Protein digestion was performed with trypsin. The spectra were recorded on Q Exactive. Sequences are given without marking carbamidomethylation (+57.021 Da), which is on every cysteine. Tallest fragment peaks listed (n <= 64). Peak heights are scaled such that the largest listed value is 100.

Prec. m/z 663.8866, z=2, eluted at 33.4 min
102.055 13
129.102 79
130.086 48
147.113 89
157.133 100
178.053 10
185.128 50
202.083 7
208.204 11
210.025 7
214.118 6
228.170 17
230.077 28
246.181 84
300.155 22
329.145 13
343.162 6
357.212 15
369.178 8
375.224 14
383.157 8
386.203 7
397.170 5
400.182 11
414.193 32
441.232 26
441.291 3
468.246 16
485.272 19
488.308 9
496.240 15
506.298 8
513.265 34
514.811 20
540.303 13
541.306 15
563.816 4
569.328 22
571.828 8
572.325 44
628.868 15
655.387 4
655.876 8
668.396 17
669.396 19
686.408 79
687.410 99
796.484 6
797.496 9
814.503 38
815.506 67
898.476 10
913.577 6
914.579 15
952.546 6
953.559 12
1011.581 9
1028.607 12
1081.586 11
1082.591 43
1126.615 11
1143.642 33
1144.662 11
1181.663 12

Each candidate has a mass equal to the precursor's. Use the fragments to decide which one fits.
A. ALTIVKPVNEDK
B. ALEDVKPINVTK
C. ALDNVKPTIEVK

The peptide is ALDNVKPTIEVK (C). Ion matches (b and y): 3 for A, 4 for B and 14 for C.

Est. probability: 99%
Peak labels: {"147.113": "y1+", "246.181": "y2+", "375.224": "y3+", "488.308": "y4+", "686.408": "y6+", "814.503": "y7+", "913.577": "y8+", "571.828": "y10++", "185.128": "b2+", "300.155": "b3+", "414.193": "b4+", "513.265": "b5+", "952.546": "b9+", "1081.586": "b10+", "129.102": "y1-H2O+", "130.086": "y1-NH3+", "228.170": "y2-H2O+", "357.212": "y3-H2O+", "572.325": "y5-NH3+", "668.396": "y6-H2O+", "397.170": "b4-NH3+", "496.240": "b5-NH3+", "157.133": "a2+", "386.203": "a4+", "485.272": "a5+", "202.083": "internal DN-CO", "214.118": "internal NV", "230.077": "internal DN", "329.145": "internal DNV", "343.162": "internal LDN", "441.232": "internal PTIE", "540.303": "internal PTIEV", "102.055": "imm. E"}